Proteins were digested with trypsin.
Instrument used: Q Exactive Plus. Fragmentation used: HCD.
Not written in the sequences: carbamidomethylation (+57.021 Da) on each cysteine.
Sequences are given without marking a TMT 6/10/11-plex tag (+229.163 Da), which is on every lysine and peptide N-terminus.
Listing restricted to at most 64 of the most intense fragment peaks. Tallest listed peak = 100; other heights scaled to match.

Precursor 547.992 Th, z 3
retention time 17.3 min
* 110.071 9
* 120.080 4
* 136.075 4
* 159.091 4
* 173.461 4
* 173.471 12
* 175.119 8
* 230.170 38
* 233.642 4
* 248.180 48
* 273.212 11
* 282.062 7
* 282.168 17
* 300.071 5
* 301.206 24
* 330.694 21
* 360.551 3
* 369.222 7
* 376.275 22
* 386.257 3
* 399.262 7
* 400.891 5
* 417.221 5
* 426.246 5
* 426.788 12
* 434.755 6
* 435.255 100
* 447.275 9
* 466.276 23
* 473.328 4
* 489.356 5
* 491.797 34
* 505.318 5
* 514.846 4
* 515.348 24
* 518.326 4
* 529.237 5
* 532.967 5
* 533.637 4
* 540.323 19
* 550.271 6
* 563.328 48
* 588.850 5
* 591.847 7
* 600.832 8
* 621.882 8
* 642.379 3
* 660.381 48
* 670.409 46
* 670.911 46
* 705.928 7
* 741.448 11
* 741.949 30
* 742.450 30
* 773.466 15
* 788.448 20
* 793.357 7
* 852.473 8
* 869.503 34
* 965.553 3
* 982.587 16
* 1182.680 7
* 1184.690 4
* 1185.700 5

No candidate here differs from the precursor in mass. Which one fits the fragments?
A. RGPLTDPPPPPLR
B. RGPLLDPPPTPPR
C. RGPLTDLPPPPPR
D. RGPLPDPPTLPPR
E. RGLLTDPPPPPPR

Answer C: RGPLTDLPPPPPR. Looking at matched b and y ions, we get 4 for A, 2 for B, 15 for C, 2 for D and 12 for E.

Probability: 99%
Marked peaks:
175.119  y1
230.170  intact tag
233.642  y4^2
282.168  y5^2
330.694  y6^2
369.222  y3
426.246  b6-18^2
435.255  b6^2
466.276  y4
491.797  b7^2
540.323  b8^2
563.328  y5
588.850  b9^2
660.381  y6
773.466  y7
852.473  b6-17
869.503  b6
965.553  b7-17
982.587  b7